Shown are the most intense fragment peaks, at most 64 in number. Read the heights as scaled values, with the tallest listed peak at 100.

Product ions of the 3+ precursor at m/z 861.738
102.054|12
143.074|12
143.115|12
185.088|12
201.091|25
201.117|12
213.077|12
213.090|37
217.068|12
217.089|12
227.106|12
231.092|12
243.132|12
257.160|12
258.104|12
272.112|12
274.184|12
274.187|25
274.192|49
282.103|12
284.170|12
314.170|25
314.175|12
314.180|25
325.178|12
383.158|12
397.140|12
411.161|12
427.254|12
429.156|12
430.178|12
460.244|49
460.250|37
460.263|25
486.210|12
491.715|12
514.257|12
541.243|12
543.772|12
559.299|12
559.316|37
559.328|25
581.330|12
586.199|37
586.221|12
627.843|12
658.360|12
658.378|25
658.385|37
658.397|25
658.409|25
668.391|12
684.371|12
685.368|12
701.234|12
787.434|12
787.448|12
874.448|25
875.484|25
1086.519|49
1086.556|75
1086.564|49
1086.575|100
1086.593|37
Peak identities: a1 at 102.05 | b2 at 201.09 | y2-NH3 at 257.16 | y2 at 274.19 | b3 at 314.17 | b4 at 427.25 | y4 at 460.25 | y10++ at 543.77 | y5 at 559.32 | internal-PDEED at 586.20 | y6 at 658.39 | y7 at 787.43 | y8 at 874.45 | y10 at 1086.56
Interpretation: EALIEAGIDPDEEDPDSEVVGEVR - very likely
Modifications: none
Share of listed intensity explained: 28%
Bond coverage: 10 of 23
Source protein: Uncharacterized protein (CHLRE_01g024150v5, A8HQ14)
Location: 334-357
Organism: Chlamydomonas reinhardtii
Neutral mass: 2582.192 Da

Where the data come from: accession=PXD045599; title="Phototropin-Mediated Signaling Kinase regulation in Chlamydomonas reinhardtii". The sample was prepared from Chlamydomonas reinhardtii. Digestion of the proteins employed trypsin. Data were collected on TripleTOF 5600.